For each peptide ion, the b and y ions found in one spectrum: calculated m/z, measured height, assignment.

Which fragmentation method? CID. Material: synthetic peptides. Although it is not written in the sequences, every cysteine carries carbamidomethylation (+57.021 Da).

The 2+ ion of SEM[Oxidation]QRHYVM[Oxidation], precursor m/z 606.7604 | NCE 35
524.237 / 999 "b8++"
565.244 / 573 "y4"
474.703 / 515 "b7++"
492.176 / 361 "b4"
948.399 / 243 "b7"
785.336 / 222 "b6"
1047.468 / 220 "b8"
265.122 / 180 "y2"
498.723 / 160 "y7++"
428.185 / 125 "y3"
721.345 / 110 "y5"
648.277 / 81 "b5"
849.404 / 46 "y6"
393.172 / 46 "b6++"
364.117 / 28 "b3"
425.205 / 25 "y6++"
563.244 / 22 "y8++"
217.082 / 14 "b2"
996.439 / 9 "y7"
361.176 / 7 "y5++"
283.126 / 5 "y4++"

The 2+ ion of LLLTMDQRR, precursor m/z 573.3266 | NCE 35
459.279 / 999 "y3"
460.243 / 469 "y7++"
687.375 / 324 "b6"
227.175 / 284 "b2"
971.534 / 270 "b8"
441.307 / 264 "b4"
516.785 / 190 "y8++"
175.119 / 171 "y1"
403.701 / 151 "y6++"
340.259 / 88 "b3"
806.394 / 67 "y6"
705.346 / 53 "y5"
919.478 / 40 "y7"
353.177 / 38 "y5++"
287.656 / 21 "y4++"
331.220 / 21 "y2"
815.433 / 21 "b7"
1032.562 / 2 "y8"

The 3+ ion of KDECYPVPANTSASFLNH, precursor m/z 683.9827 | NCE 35
579.781 / 999 "y11++"
892.387 / 870 "b7"
638.287 / 328 "b11++"
696.266 / 209 "b5"
617.304 / 179 "y5"
760.838 / 177 "b14++"
775.373 / 160 "y7"
397.163 / 156 "b6++"
530.272 / 147 "y4"
530.742 / 147 "b9++"
629.315 / 147 "y12++"
890.914 / 140 "b16++"
587.763 / 127 "b10++"
1158.554 / 118 "y11"
903.909 / 116 "y16++"
446.697 / 104 "b7++"
876.421 / 102 "y8"
834.372 / 100 "b15++"
531.254 / 98 "y10++"
438.714 / 84 "y8++"
717.322 / 82 "b13++"
961.423 / 81 "y17++"
495.736 / 74 "y9++"
793.319 / 64 "b6"
1060.477 / 59 "b9"
383.204 / 53 "y3"
1061.501 / 51 "y10"
270.120 / 45 "y2"
990.464 / 44 "y9"
533.202 / 38 "b4"
759.373 / 32 "y14++"
688.341 / 26 "y6"
1174.520 / 25 "b10"
989.440 / 22 "b8"
267.105 / 21 "b4++"
839.388 / 20 "y15++"
677.841 / 19 "y13++"
309.156 / 15 "y5++"
373.172 / 14 "b3"
388.190 / 14 "y7++"
244.129 / 10 "b2"
1257.622 / 2 "y12"
1275.567 / 2 "b11"

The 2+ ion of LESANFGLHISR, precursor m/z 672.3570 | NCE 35
551.294 / 999 "y10++"
682.399 / 641 "y6"
512.294 / 523 "y4"
829.468 / 324 "y7"
1101.580 / 311 "y10"
943.511 / 281 "y8"
1082.563 / 210 "b10"
969.479 / 185 "b9"
375.235 / 164 "y3"
262.151 / 161 "y2"
615.815 / 141 "y11++"
625.378 / 117 "y5"
472.259 / 85 "y8++"
1014.548 / 74 "y9"
1169.595 / 68 "b11"
507.778 / 66 "y9++"
243.134 / 54 "b2"
515.246 / 50 "b5"
832.420 / 47 "b8"
330.166 / 36 "b3"
415.238 / 28 "y7++"
719.336 / 17 "b7"
401.203 / 15 "b4"
585.301 / 9 "b11++"
341.703 / 9 "y6++"
485.243 / 5 "b9++"

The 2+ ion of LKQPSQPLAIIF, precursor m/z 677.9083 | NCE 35
595.369 / 999 "b11++"
1076.646 / 617 "b10"
538.827 / 534 "b10++"
1113.630 / 301 "y10"
963.562 / 180 "b9"
279.170 / 179 "y2"
985.572 / 169 "y9"
370.245 / 106 "b3"
242.186 / 99 "b2"
892.525 / 87 "b8"
621.366 / 67 "y11++"
482.285 / 63 "b9++"
554.330 / 50 "b5"
801.487 / 48 "y7"
392.254 / 38 "y3"
1189.730 / 31 "b11"
682.388 / 31 "b6"
463.292 / 22 "y4"
467.298 / 12 "b4"
888.519 / 10 "y8"
341.698 / 5 "b6++"
779.441 / 4 "b7"
576.376 / 4 "y5"
1241.725 / 2 "y11"

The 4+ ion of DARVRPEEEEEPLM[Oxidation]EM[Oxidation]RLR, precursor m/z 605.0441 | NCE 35
670.807 / 999 "b11++"
539.281 / 767 "y8++"
775.876 / 411 "b13++"
296.173 / 340 "y4++"
748.353 / 312 "b18+++"
732.845 / 282 "y11++"
710.658 / 249 "b17+++"
692.335 / 226 "y16+++"
541.765 / 225 "b9++"
668.323 / 195 "y10++"
566.598 / 177 "b14+++"
797.366 / 150 "y12++"
913.915 / 147 "b15++"
719.334 / 141 "b12++"
477.244 / 140 "b8++"
659.312 / 113 "y15+++"
412.722 / 101 "b7++"
591.340 / 100 "y4"
299.675 / 98 "b5++"
824.437 / 88 "b7"
910.414 / 85 "y14++"
598.342 / 69 "b5"
849.394 / 62 "b14++"
288.203 / 59 "y2"
744.368 / 42 "y17+++"
720.382 / 36 "y5"
343.172 / 36 "b3"
606.286 / 36 "b10++"
479.892 / 33 "b12+++"
175.119 / 32 "y1"
695.395 / 31 "b6"
404.527 / 31 "b10+++"
361.512 / 31 "b9+++"
442.241 / 28 "b4"
490.754 / 27 "y7++"
867.418 / 25 "y6"
434.212 / 25 "y6++"
222.656 / 24 "y3++"
360.695 / 21 "y5++"
861.887 / 20 "y13++"
187.071 / 18 "b2"
240.799 / 16 "y5+++"
327.505 / 14 "y7+++"
517.586 / 14 "b13+++"
953.480 / 12 "b8"
318.498 / 11 "b8+++"
445.885 / 11 "y10+++"
444.304 / 11 "y3"
221.624 / 10 "b4++"
348.201 / 9 "b6++"
980.502 / 6 "y7"
1065.483 / 5 "b17++"
1340.608 / 5 "b11"
1211.565 / 3 "b10"
609.612 / 3 "b15+++"
197.785 / 2 "y4+++"
1082.522 / 2 "b9"
987.433 / 2 "b16++"
1077.554 / 2 "y8"
200.119 / 1 "b5+++"
988.464 / 1 "y15++"
1437.661 / 1 "b12"

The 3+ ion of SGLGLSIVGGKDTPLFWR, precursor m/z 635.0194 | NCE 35
823.457 / 999 "y15++"
738.404 / 360 "y13++"
718.404 / 215 "y5"
794.946 / 190 "y14++"
359.705 / 172 "y5++"
593.327 / 142 "b13++"
879.999 / 128 "y16++"
588.812 / 118 "y10++"
428.250 / 96 "b5"
694.888 / 74 "y12++"
508.267 / 68 "y3"
560.301 / 59 "y9++"
1185.647 / 57 "b13"
934.478 / 57 "y7"
410.229 / 55 "y6++"
258.145 / 52 "b3"
621.351 / 45 "y4"
542.803 / 41 "b12++"
727.435 / 39 "b8"
315.166 / 34 "b4"
485.290 / 30 "b11++"
819.451 / 30 "y6"
698.396 / 28 "b15++"
515.282 / 24 "b6"
361.198 / 23 "y2"
1084.600 / 17 "b12"
771.930 / 17 "b16++"
784.456 / 16 "b9"
969.573 / 6 "b11"
531.790 / 6 "y8++"
841.478 / 5 "b10"
628.366 / 4 "b7"
641.854 / 4 "b14++"
864.970 / 3 "b17++"
311.179 / 2 "y4++"
1176.616 / 1 "y10"
1119.595 / 1 "y9"
181.103 / 1 "y2++"

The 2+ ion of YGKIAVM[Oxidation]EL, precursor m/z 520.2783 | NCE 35
632.377 / 999 "b6"
408.180 / 891 "y3"
454.731 / 844 "b8++"
779.412 / 731 "b7"
533.308 / 455 "b5"
507.248 / 384 "y4"
908.455 / 349 "b8"
462.271 / 294 "b4"
390.210 / 242 "b7++"
349.187 / 229 "b3"
691.370 / 227 "y6"
578.285 / 163 "y5"
261.145 / 136 "y2"
819.464 / 125 "y7"
876.486 / 105 "y8"
221.092 / 57 "b2"
410.236 / 11 "y7++"
316.692 / 5 "b6++"
267.158 / 1 "b5++"

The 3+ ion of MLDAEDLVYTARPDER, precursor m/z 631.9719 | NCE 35
825.392 / 999 "y14++"
881.934 / 185 "y15++"
767.878 / 125 "y13++"
732.360 / 108 "y12++"
667.839 / 74 "y11++"
245.132 / 48 "b2"
304.162 / 45 "y2"
610.325 / 34 "y10++"
504.249 / 30 "y8++"
360.159 / 27 "b3"
689.837 / 23 "b12++"
887.418 / 19 "b8"
795.877 / 16 "b14++"
553.783 / 14 "y9++"
560.238 / 12 "b5"
431.196 / 11 "b4"
422.717 / 10 "y7++"
516.241 / 9 "y4"
1050.481 / 8 "b9"
788.349 / 7 "b7"
675.265 / 5 "b6"
372.193 / 2 "y6++"
743.379 / 2 "y6"
336.675 / 2 "y5++"
844.427 / 2 "y7"
1151.529 / 2 "b10"
860.398 / 2 "b15++"
672.342 / 1 "y5"
1378.667 / 1 "b12"
419.188 / 1 "y3"
738.364 / 1 "b13++"
1475.720 / 1 "b13"
210.098 / 1 "y3++"
1007.490 / 1 "y8"

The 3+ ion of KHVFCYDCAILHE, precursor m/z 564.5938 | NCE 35
664.276 / 999 "y10++"
591.247 / 932 "b9++"
511.287 / 833 "y4"
582.325 / 770 "y5"
742.355 / 749 "y6"
475.713 / 686 "b7++"
647.789 / 576 "b10++"
772.860 / 528 "b12++"
398.203 / 442 "y3"
365.230 / 427 "b3"
857.382 / 412 "y7"
512.298 / 408 "b4"
704.331 / 346 "b11++"
285.119 / 266 "y2"
555.728 / 239 "b8++"
1020.445 / 228 "y8"
418.200 / 197 "b6++"
672.329 / 180 "b5"
371.681 / 179 "y6++"
713.810 / 173 "y11++"
950.419 / 148 "b7"
835.392 / 133 "b6"
782.340 / 112 "y12++"
266.161 / 108 "b2"
336.668 / 89 "b5++"
429.195 / 88 "y7++"
1181.487 / 54 "b9"
256.147 / 33 "y4++"
256.653 / 33 "b4++"
1180.476 / 30 "y9"
1110.450 / 16 "b8"
1294.571 / 11 "b10"
183.118 / 8 "b3++"
1407.655 / 6 "b11"
1327.545 / 5 "y10"
1426.613 / 1 "y11"

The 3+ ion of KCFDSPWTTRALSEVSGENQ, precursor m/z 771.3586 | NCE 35
889.930 / 999 "b15++"
1026.478 / 807 "b18++"
933.446 / 437 "b16++"
1083.500 / 377 "b19++"
732.359 / 339 "b12++"
534.215 / 173 "y5"
762.326 / 154 "y7"
840.396 / 140 "b14++"
961.957 / 137 "b17++"
962.443 / 137 "y9"
849.358 / 85 "y8"
640.298 / 84 "b10++"
633.284 / 62 "y6"
261.119 / 58 "y2"
447.183 / 48 "y4"
675.817 / 39 "b11++"
881.424 / 34 "y16++"
735.313 / 32 "b6"
1092.487 / 29 "y19++"
1033.480 / 20 "y10"
551.228 / 16 "b4"
696.342 / 14 "y13++"
390.162 / 13 "y3"
938.937 / 11 "y17++"
921.392 / 11 "b7"
595.294 / 10 "y11++"
638.260 / 9 "b5"
1012.471 / 9 "y18++"
1022.440 / 7 "b8"
837.908 / 7 "y15++"
1189.581 / 6 "y11"
1279.589 / 5 "b10"
562.247 / 5 "b9++"
436.201 / 5 "b3"
775.875 / 4 "b13++"
789.381 / 4 "y14++"
461.200 / 4 "b7++"
1123.488 / 3 "b9"
368.160 / 3 "b6++"
289.133 / 2 "b2"
276.118 / 2 "b4++"
1290.628 / 2 "y12"
1391.676 / 1 "y13"
1463.710 / 1 "b12"
1761.840 / 1 "y16"

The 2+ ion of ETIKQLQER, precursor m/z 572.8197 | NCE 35
673.363 / 999 "y5"
545.304 / 566 "y4"
401.233 / 460 "y6++"
801.458 / 416 "y6"
457.775 / 405 "y7++"
508.298 / 342 "y8++"
432.220 / 216 "y3"
304.162 / 94 "y2"
914.542 / 80 "y7"
175.119 / 73 "y1"
600.335 / 66 "b5"
970.520 / 59 "b8"
231.098 / 49 "b2"
472.277 / 40 "b4"
713.419 / 40 "b6"
841.478 / 29 "b7"
344.182 / 22 "b3"
337.185 / 3 "y5++"
1015.589 / 1 "y8"

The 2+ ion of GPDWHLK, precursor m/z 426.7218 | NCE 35
398.211 / 999 "y6++"
698.362 / 520 "y5"
706.331 / 344 "b6"
583.335 / 327 "y4"
593.247 / 218 "b5"
260.197 / 205 "y2"
270.108 / 174 "b3"
349.685 / 173 "y5++"
397.256 / 131 "y3"
147.113 / 103 "y1"
155.081 / 92 "b2"
456.188 / 40 "b4"
292.171 / 20 "y4++"
795.415 / 9 "y6"
353.669 / 8 "b6++"
297.127 / 4 "b5++"